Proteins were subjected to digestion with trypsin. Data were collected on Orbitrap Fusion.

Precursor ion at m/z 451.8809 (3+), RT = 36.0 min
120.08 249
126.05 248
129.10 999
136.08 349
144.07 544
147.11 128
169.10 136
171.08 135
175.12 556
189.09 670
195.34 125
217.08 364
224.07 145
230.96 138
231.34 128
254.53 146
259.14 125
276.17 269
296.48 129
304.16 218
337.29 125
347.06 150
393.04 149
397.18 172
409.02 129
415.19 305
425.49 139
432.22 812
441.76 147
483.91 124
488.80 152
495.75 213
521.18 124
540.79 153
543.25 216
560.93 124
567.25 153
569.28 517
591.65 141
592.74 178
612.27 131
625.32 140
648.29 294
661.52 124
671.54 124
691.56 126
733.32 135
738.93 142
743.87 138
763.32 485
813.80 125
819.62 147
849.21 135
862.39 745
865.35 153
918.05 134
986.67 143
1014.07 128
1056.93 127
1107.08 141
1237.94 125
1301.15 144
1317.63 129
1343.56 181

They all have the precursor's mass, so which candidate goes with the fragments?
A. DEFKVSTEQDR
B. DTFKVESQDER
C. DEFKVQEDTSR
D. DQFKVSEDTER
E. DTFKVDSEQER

Answer E: DTFKVDSEQER. b and y ion matches: 2 for A, 7 for B, 1 for C, 2 for D and 9 for E.

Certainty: 99%
What each peak is: 175.12 (y1 +R), 304.16 (y2 +E), 432.22 (y3 +Q), 648.29 (y5 +SE), 763.32 (y6 +D), 862.39 (y7 +V), 495.75 (y8++ +K), 569.28 (y9++ +F), 217.08 (b2 +DT), 415.19 (y3-NH3), 543.25 (y4-H2O), 189.09 (a2), 276.17 (internal FK), 120.08 (Imm-F)